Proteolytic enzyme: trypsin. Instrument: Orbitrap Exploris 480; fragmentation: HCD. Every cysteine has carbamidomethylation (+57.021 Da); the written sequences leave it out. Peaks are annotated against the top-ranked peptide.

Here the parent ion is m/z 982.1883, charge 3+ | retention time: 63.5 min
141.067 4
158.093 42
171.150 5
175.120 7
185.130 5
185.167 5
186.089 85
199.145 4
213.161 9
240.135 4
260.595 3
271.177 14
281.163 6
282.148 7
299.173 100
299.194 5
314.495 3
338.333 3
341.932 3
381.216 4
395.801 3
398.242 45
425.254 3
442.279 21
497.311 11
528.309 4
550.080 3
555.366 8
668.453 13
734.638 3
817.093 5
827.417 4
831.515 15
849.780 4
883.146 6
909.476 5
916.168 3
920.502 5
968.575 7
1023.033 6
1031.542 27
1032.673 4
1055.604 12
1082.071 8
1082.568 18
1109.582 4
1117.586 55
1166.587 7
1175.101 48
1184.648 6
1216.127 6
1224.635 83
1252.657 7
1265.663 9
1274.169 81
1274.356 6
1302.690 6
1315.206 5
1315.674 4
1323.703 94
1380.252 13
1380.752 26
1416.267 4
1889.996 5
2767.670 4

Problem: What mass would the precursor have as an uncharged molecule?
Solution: Evaluating 3 × (m/z − 1.00728) gives 2943.543 Da.

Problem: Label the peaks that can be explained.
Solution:
mz,ion
175.120,y1
442.279,y4
555.366,y5
668.453,y6
831.515,y7
968.575,y8
1055.604,y9
528.309,y9²⁺
1184.648,y10
909.476,y14²⁺
1031.542,y16²⁺
1082.071,y17²⁺
1117.586,y18²⁺
1175.101,y19²⁺
1224.635,y20²⁺
1274.169,y21²⁺
1323.703,y22²⁺
1380.252,y23²⁺
920.502,y23³⁺
186.089,b2
299.173,b3
398.242,b4
497.311,b5
425.254,y4-NH3
1023.033,y16-NH3²⁺
1166.587,y19-NH3²⁺
1216.127,y20-NH3²⁺
1265.663,y21-NH3²⁺
281.163,b3-H2O
282.148,b3-NH3
381.216,b4-NH3
158.093,a2
271.177,a3
171.150,int(VV-CO)
185.130,int(AI)
185.167,int(IV-CO)
199.145,int(VV)
213.161,int(IV)
1082.568,y17²⁺ isotope
1380.752,y23²⁺ isotope

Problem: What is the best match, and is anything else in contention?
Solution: NAIVVVDATPFRQWYESHYLLPLGR
Certainty: 0.99